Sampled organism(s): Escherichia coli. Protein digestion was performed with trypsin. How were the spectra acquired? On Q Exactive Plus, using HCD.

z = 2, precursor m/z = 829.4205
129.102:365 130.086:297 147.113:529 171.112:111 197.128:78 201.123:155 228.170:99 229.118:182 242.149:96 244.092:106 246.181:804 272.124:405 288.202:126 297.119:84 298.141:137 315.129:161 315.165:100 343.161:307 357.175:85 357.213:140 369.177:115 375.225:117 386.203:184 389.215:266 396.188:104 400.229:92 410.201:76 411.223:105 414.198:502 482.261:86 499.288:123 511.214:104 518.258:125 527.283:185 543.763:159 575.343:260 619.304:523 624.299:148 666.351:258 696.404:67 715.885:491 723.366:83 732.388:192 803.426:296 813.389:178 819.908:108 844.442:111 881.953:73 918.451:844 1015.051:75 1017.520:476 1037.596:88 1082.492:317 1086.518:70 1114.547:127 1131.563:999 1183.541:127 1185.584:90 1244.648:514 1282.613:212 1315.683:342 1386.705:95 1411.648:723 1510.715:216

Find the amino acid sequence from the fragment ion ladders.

Neutral precursor mass: 1656.826 Da, from m/z 829.4205 at charge 2+.

Beginning at water plus a proton (19.018), read the y ions from the C-terminus:
y1 147.113: +128.095 = K
y3 389.215: +242.102 = a gap consistent with N + Q
y4 518.258: +129.043 = E
y5 619.304: +101.046 = T
y6 732.388: +113.084 = L/I
y7 803.426: +71.038 = A
y8 918.451: +115.025 = D
y9 1017.520: +99.069 = V
y10 1131.563: +114.043 = N
y11 1244.648: +113.085 = L/I
y12 1315.683: +71.035 = A
The last y ion falls 342.15 short of MH+, which corresponds to residues left unassigned

In the b series, reading runs from the N-terminus and begins at a proton (1.007):
b 272.124: +271.117 = a gap consistent with D + R
b 343.161: +71.037 = A
b 414.198: +71.037 = A
b 527.283: +113.085 = L/I

Partial sequence: [gap 271.117]AALNVDALTE[gap 242.102]K. Leu and Ile weigh the same, so both are written L.

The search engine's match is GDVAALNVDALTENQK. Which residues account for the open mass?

271.117 Da is GDV, whose residues add up to 271.117.
242.102 Da is NQ, whose residues add up to 242.102.
Calculated mass 1656.832 Da; observed 1656.826 Da.

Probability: 99%
Labelled peaks:
y1-H2O: 129.102
y1-NH3: 130.086
y1: 147.113
int(VA): 171.112
int(VAA): 242.149
int(EN): 244.092
b3: 272.124
a4: 315.165
b4: 343.161
int(DVAA): 357.175
a5: 386.203
y3: 389.215
b5-H2O: 396.188
b5: 414.198
a6: 499.288
y4: 518.258
b6: 527.283
y5: 619.304
b7-NH3: 624.299
b8-NH3: 723.366
y6: 732.388
y7: 803.426
y8: 918.451
y9: 1017.520
y10-NH3: 1114.547
y10: 1131.563
y11: 1244.648
y12: 1315.683